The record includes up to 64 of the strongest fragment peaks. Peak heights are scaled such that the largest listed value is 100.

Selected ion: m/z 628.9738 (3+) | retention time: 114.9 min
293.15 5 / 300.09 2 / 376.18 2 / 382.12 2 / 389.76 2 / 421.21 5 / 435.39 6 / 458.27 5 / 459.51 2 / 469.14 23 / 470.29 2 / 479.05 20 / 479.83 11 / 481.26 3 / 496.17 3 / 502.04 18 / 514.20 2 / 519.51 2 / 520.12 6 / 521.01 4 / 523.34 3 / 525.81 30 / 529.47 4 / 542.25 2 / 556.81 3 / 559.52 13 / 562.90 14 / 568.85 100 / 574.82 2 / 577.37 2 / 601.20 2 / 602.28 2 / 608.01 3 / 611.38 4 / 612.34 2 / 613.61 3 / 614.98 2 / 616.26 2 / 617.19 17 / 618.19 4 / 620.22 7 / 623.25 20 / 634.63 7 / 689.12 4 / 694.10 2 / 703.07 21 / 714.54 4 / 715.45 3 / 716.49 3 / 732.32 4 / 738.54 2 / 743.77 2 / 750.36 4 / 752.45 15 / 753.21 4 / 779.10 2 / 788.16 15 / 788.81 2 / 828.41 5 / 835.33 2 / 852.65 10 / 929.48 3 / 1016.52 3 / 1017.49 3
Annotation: 382.12 is y3 +AEY; 481.26 is y4 +V; 828.41 is y7 +PLH; 929.48 is y8 +T; 1016.52 is y9 +S; 577.37 is y10++ +H; 458.27 is b2 +[+229.1629]-LD; 732.32 is b4 +NC[+57.0215]; 479.05 is b6++ +HS; 529.47 is b7++ +T; 703.07 is b10++ +PLH; 469.14 is b10+++; 752.45 is b11++ +V; 502.04 is b11+++; 788.16 is b12++ +A; 525.81 is b12+++; 852.65 is b13++ +E; 293.15 is y2-H2O; 568.85 is b13+++ or b8-H2O++; 623.25 is prec-H2O+++
Top hit: [+229.1629]-LDNC[+57.0215]HSTPLHVAEY (99%)
Molecular formula: C79[13C]4H126N21[15N]O26S
Calculated monoisotopic mass: 1883.9039 Da
Explained intensity: 64%
Bonds covered: 9 of 13
Protein match: Glycogen debranching enzyme (Agl, A6HVA9)
Protein positions: 525-538
Observed mass: 1883.900 Da
Peptide ends: one end was not made by the enzyme
Order taken from the database: L1-D2, N3-C4, P8-H10

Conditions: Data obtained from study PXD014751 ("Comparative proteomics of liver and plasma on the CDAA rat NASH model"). Biological source: Rattus norvegicus. Experimental condition: strain: Han Wistar (RjHan:WI); time: 12 weeks on diet; diet: CDAA and CSAA animals mixed in one TMT plex. Proteolytic enzyme: trypsin. The spectra come from Orbitrap Fusion Lumos, and fragmentation was by CID. The fragment scans are low resolution (about ±0.5 m/z).